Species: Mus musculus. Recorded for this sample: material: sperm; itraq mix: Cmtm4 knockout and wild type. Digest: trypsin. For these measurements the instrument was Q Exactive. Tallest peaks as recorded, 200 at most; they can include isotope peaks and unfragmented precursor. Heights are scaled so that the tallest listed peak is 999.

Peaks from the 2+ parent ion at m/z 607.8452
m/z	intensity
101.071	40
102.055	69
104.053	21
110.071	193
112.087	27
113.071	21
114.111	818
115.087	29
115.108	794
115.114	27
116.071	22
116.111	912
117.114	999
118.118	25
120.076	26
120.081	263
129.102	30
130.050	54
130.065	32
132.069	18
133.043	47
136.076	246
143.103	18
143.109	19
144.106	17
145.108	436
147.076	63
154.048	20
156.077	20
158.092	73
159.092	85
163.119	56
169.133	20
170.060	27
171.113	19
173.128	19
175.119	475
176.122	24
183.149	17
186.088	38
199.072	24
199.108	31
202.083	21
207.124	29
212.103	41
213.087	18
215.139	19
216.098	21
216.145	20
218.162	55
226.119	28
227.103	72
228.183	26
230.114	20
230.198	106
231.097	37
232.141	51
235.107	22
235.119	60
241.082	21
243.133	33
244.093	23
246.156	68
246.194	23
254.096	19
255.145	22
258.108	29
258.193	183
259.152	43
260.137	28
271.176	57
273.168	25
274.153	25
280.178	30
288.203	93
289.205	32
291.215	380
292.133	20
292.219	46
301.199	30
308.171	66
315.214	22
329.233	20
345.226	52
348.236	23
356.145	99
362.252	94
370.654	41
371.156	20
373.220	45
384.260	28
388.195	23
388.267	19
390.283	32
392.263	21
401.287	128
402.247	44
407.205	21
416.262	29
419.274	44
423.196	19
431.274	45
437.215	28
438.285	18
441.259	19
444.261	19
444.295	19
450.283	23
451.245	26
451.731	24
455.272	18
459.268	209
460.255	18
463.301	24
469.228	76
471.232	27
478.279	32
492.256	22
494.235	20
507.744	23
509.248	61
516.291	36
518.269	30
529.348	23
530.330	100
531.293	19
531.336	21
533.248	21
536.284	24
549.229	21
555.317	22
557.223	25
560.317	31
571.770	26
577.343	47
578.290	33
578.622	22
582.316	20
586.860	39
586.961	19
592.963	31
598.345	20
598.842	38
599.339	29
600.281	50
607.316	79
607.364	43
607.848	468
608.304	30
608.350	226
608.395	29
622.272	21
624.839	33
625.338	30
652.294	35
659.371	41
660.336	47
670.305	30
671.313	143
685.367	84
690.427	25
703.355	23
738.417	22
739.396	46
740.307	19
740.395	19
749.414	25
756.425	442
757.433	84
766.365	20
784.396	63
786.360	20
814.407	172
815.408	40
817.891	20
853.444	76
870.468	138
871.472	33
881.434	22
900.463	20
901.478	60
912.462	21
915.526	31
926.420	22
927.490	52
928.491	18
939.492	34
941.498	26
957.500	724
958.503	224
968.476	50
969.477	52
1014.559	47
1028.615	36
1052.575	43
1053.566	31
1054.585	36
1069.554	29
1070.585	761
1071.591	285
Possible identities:
1) (+144.10)-LSNPEELLR (prob. 99%)
Theoretical neutral mass: 1213.6788 Da; Error: -2.5 ppm; Explained intensity: 57%; Cleavages seen: 8 of 8; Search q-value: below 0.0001; Protein: Chaperonin containing TCP1 subunit 8-like 1 (Cct8l1, Q80YT3); Protein positions: 270-278; Taxon: Mus musculus
Fragment matches:
E immonium 102.055
R-NH3 immonium 112.087
reporter ion 114.111
reporter ion 115.108
reporter ion 115.114
reporter ion 116.111
reporter ion 117.114
reporter ion+i 118.118
intact tag 145.108
y1-NH3 158.092
y1 175.119
y1+i 176.122
a1 230.198
b1 258.193
y2-NH3 271.176
y2 288.203
y2+i 289.205
b2 345.226
int PEE 356.145
y3-NH3 384.260
y3 401.287
a3 431.274
b3-H2O 441.259
b3 459.268
int PEEL 469.228
y4 530.330
y4+i 531.336
int PEELL 582.316
precursor-H2O²⁺ 598.842
precursor-H2O²⁺+i 599.339
precursor²⁺ 607.848
precursor²⁺+i 608.350
y5 659.371
b5 685.367
y6-H2O 738.417
y6-NH3 739.396
y6-NH3+i 740.395
y6 756.425
y6+i 757.433
b6 814.407
b6+i 815.408
y7-NH3 853.444
y7 870.468
y7+i 871.472
b7 927.490
b7+i 928.491
y8-H2O 939.492
y8 957.500
y8+i 958.503